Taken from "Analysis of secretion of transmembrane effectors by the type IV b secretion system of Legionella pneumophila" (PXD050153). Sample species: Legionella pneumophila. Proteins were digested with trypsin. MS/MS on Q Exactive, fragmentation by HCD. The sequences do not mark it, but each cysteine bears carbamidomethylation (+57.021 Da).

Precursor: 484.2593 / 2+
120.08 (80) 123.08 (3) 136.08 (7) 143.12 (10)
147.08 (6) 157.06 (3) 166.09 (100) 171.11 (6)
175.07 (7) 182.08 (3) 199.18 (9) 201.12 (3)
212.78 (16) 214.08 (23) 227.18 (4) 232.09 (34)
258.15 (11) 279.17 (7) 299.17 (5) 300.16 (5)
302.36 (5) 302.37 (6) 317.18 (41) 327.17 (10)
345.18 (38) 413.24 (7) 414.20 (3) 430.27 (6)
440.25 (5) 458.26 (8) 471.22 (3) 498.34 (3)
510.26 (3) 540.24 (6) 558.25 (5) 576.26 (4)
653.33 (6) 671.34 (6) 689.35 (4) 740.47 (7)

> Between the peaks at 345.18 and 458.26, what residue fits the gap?
Observed 113.08, residue mass 113.08, matched to leucine or isoleucine (L/I).

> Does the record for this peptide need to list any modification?
No modification to report.

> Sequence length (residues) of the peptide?
Length: 10 residues.

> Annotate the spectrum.
166.09 y1 +F | 279.17 y2 +L | 510.26 y5 +SSG | 175.07 b2 +SS | 232.09 b3 +G | 345.18 b4 +L | 458.26 b5 +I | 689.35 b8 +SSG | 157.06 b2-H2O | 214.08 b3-H2O | 327.17 b4-H2O | 440.25 b5-H2O | 671.34 b8-H2O | 147.08 a2 | 317.18 a4 | 430.27 a5 | 143.12 internal-GL-CO | 171.11 internal-GL | 199.18 internal-LI-CO | 201.12 internal-IS | 227.18 internal-LI | 258.15 internal-SGL | 120.08 imm. F

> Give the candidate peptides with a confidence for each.
SSGLISSGLF (confidence 99%)

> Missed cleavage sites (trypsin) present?
No site was missed.